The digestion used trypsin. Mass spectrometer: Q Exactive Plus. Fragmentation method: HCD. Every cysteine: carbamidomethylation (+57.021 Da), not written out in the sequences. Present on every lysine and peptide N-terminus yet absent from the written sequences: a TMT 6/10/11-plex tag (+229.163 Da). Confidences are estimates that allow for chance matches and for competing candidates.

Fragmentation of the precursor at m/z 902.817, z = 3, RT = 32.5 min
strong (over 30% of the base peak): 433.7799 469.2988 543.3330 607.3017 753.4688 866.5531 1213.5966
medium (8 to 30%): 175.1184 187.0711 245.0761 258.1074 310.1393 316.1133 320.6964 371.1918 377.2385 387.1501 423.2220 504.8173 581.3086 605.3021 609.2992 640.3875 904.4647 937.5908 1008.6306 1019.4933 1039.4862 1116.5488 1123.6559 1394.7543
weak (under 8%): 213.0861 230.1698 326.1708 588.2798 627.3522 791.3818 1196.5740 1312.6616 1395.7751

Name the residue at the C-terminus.
Arginine, written R.

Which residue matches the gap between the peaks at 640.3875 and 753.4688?
The residue mass of leucine or isoleucine (L/I) is 113.0841, which matches the gap of 113.0813.

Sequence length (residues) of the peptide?
23 residues.

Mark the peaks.
175.1184 [y1+ +R], 605.3021 [y5+], 791.3818 [y6+ +W], 904.4647 [y7+ +L], 1019.4933 [y8+ +D], 1116.5488 [y9+ +P], 1213.5966 [y10+ +P], 607.3017 [y10++], 1312.6616 [y11+ +V], 543.3330 [b3+ +IAE], 640.3875 [b4+ +P], 753.4688 [b5+ +I], 866.5531 [b6+ +I], 937.5908 [b7+ +A], 1008.6306 [b8+ +A], 1123.6559 [b9+ +D], 588.2798 [y5-NH3+], 1196.5740 [y10-NH3+], 187.0711 [int. AD], 213.0861 [int. PD], 245.0761 [int. DE], 258.1074 [int. AAD], 310.1393 [int. PPD], 316.1133 [int. ADE], 326.1708 [int. PDL], 371.1918 [int. IAAD], 387.1501 [int. AADE], 423.2220 [int. PPDL], 609.2992 [int. PPDLW], 230.1698 [intact tag]

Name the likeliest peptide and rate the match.
IAEPIIAADEAAVPPDLWPAFDR
Posterior probability: 99%
Not ruled out: -